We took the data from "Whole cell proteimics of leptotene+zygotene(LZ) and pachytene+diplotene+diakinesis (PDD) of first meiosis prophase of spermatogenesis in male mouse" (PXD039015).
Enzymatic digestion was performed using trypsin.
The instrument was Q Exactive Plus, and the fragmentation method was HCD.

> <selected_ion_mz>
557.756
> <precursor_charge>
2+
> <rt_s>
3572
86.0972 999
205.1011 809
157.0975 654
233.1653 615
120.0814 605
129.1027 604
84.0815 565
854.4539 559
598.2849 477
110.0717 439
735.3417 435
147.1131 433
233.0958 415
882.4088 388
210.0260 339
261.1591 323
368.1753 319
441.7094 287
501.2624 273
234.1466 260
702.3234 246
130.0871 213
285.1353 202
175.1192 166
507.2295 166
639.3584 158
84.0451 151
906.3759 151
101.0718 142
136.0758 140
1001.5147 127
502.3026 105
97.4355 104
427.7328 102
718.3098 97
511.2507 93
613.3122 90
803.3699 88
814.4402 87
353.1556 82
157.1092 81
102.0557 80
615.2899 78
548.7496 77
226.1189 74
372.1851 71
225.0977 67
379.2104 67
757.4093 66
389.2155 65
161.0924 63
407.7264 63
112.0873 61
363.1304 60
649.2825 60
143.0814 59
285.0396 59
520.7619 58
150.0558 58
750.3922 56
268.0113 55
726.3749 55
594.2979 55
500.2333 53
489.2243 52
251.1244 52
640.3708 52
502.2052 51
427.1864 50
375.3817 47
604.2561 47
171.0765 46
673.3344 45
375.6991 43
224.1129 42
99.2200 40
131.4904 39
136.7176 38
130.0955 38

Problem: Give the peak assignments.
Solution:
mz,ion
147.1131,y1 +K
234.1466,y2 +S
511.2507,y4 +NY
598.2849,y5 +S
735.3417,y6 +H
368.1753,y6^2+
882.4088,y7 +F
441.7094,y7^2+
507.2295,y8^2+ +M
233.0958,b2 +TM
604.2561,b5 +FHS
129.1027,y1-H2O
130.0871,y1-NH3
205.1011,a2
548.7496,prec-H2O^2+
502.2052,internal HSNY
84.0815,Imm-K-NH3
110.0717,Imm-H
120.0814,Imm-F
136.0758,Imm-Y

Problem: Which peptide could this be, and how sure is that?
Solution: {"TMFHSNYSK": "99%"}